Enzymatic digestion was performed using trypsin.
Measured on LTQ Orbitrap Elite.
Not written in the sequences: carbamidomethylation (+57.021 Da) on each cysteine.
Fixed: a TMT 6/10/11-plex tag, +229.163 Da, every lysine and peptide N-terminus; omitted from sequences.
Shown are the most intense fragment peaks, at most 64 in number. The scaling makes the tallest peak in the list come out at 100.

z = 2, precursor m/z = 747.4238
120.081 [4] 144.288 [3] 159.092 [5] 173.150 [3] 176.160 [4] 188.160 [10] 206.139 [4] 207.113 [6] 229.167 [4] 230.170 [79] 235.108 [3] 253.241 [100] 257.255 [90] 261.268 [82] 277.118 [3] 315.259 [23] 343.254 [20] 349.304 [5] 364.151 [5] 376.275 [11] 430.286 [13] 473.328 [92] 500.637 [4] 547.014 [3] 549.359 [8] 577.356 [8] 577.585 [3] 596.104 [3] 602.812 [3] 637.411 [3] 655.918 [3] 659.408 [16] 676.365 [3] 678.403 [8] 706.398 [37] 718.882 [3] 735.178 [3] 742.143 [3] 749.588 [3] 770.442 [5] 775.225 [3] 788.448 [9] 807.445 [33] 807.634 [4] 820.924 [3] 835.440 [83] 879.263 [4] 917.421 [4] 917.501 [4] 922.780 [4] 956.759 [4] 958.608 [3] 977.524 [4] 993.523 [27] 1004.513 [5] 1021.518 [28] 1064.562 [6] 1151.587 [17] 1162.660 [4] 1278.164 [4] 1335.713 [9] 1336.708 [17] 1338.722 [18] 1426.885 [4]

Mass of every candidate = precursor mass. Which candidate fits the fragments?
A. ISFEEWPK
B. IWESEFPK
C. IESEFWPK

Best fit: A

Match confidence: high
Annotated peaks: {"imm. F": 120.08, "imm. W": 159.09, "cleaved tag": 230.17, "a1": 315.26, "b1": 343.25, "SFE internal": 364.15, "y1": 376.28, "b2": 430.29, "y2": 473.33, "a3": 549.36, "b3": 577.36, "y3": 659.41, "a4": 678.40, "b4": 706.40, "y4-18": 770.44, "y4": 788.45, "a5": 807.45, "b5": 835.44, "y5": 917.50, "a6": 993.52, "b6": 1021.52, "y6": 1064.56, "y7": 1151.59}